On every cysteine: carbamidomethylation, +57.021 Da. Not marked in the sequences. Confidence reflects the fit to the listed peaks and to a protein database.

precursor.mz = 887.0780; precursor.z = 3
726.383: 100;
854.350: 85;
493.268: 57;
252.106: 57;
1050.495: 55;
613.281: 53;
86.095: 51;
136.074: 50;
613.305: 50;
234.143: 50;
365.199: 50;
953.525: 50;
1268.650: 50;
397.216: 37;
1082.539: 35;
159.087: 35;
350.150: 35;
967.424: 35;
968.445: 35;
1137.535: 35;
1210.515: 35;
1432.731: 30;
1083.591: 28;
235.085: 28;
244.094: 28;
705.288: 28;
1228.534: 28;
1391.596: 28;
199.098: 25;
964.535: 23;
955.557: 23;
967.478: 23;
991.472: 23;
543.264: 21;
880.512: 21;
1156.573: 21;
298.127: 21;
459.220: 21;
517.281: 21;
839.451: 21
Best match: NHLQMDDITCYWENLLSEYSK
How sure: very strong, 99%
PTMs: only the fixed ones
Molecular formula: C116H171N29O39S2
Calculated monoisotopic mass: 2658.1730 Da
Precursor error: +14.7 ppm
Share of listed intensity explained: 45%
From protein: Protein O-glucosyltransferase 1 (POGLUT1, Q8NBL1)
Location: 348-368
Precursor neutral mass: 2658.212 Da
What each peak is:
ion	m/z
b7	854.350
b2	252.106
y5	613.281
Imm-L/I	86.095
Imm-Y	136.074
y2	234.143
b3	365.199
y3	397.216
y9	1082.539
YW internal	350.150
b8	967.424
b10-H2O	1210.515
b2-NH3	235.085
EN internal	244.094
b11	1391.596
y7	839.451

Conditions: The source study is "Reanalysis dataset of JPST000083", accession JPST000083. Organism of origin: Homo sapiens. For digestion, trypsin was used. MS used: TripleTOF 5600.